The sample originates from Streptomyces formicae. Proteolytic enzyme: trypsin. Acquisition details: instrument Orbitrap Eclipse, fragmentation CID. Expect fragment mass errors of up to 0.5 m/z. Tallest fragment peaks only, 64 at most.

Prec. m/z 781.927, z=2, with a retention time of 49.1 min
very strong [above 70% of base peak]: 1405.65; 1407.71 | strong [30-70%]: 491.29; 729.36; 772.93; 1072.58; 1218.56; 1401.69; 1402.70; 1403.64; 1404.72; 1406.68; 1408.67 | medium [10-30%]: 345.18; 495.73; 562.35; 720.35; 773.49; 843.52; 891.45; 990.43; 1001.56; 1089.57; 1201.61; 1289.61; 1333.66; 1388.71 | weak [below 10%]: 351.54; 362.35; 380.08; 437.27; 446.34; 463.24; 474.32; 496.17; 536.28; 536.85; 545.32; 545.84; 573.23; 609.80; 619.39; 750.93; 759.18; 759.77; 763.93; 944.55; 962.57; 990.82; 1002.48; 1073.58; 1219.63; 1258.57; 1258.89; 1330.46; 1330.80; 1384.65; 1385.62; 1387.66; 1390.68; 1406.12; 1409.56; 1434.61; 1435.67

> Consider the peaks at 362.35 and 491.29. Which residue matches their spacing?
The gap comes to 128.94. The residue that fits is glutamate (E), residue mass 129.04.

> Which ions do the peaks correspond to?
- 345.18: y3 +AVR
- 474.32: y4 +E
- 573.23: y5 +V
- 843.52: y8 +GNV
- 944.55: y9 +T
- 1001.56: y10 +G
- 1072.58: y11 +A
- 536.85: y11^2+
- 1201.61: y12 +E
- 362.35: b1 +[TMTpro]-G
- 491.29: b2 +E
- 562.35: b3 +A
- 619.39: b4 +G
- 720.35: b5 +T
- 891.45: b7 +GN
- 990.43: b8 +V
- 1089.57: b9 +V
- 1218.56: b10 +E
- 1289.61: b11 +A
- 1388.71: b12 +V
- 545.32: b3-17
- 463.24: a2
- 962.57: a8
- 772.93: precursor-18^2+
- 1002.48: y10 13C
- 1073.58: y11 13C
- 1219.63: b10 13C

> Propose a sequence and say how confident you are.
[TMTpro]-GEAGTGNVVEAVR
Certainty: 99%
Close rivals: none close

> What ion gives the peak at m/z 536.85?
That's y11^2+ at m/z 536.85, in other words the last 11 residues (AGTGNVVEAVR), charge 2+.

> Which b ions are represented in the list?
b1, b2, b3, b4, b5, b7, b8, b9, b10, b11 and b12.